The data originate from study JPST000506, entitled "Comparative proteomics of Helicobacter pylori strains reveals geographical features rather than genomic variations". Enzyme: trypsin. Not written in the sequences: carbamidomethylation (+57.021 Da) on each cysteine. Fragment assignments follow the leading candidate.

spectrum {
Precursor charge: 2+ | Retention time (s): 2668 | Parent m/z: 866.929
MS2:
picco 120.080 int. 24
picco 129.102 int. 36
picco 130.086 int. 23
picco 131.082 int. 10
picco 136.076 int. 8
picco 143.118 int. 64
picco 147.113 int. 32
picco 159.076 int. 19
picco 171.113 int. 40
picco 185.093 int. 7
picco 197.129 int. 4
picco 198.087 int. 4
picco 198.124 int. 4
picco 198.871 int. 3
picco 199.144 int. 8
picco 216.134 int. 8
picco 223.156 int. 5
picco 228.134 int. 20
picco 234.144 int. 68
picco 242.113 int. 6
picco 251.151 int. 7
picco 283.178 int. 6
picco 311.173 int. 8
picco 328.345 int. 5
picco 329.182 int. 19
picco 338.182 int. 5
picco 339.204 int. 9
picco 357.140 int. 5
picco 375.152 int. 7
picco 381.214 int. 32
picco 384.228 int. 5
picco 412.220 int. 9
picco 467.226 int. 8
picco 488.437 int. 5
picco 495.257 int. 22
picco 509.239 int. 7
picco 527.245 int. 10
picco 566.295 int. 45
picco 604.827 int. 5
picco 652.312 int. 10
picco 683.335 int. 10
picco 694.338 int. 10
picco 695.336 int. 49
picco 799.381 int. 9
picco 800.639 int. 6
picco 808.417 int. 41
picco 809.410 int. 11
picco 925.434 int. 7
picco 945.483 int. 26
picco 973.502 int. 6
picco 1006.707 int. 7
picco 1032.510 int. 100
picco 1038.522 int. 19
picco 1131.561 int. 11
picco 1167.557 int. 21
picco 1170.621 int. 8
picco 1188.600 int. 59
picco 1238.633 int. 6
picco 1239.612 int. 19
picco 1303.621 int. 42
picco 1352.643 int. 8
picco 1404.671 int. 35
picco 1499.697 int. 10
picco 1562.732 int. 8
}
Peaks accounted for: 147.113 (y1 +K); 234.144 (y2 +S); 381.214 (y3 +F); 495.257 (y4 +N); 566.295 (y5 +A); 695.336 (y6 +E); 808.417 (y7 +L); 945.483 (y8 +H); 1032.510 (y9 +S); 1188.600 (y11 +GV); 1303.621 (y12 +N(+0.98)); 652.312 (y12++); 1404.671 (y13 +T); 1562.732 (y15 +GT); 171.113 (b2 +GL); 228.134 (b3 +G); 329.182 (b4 +T); 925.434 (b10); 1038.522 (b11 +L); 1167.557 (b12 +E); 1352.643 (b14 +AN); 1499.697 (b15 +F); 129.102 (y1-H2O); 130.086 (y1-NH3); 216.134 (y2-H2O); 311.173 (b4-H2O); 412.220 (b5-H2O); 527.245 (b6-H2O); 683.335 (b8-H2O); 143.118 (a2); 131.082 (internal GT-CO); 159.076 (internal GT); 223.156 (internal HL-CO); 251.151 (internal HL); 338.182 (internal SHL); 375.152 (internal GTTN(+0.98)); 467.226 (internal SHLE); 120.080 (immonium F)
Candidate sequences:
1. GLGTTN(+0.98)GVSHLEANFSK, probability 0.99
Molecular formula: C74H117N21O27
Calculated monoisotopic mass: 1731.8428 Da
Explained intensity: 84%
Backbone bonds with an ion: 14 of 16
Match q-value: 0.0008
Species: Helicobacter pylori
Precursor neutral mass: 1731.843 Da
Order not shown by the fragments: G1-L2, G7-V8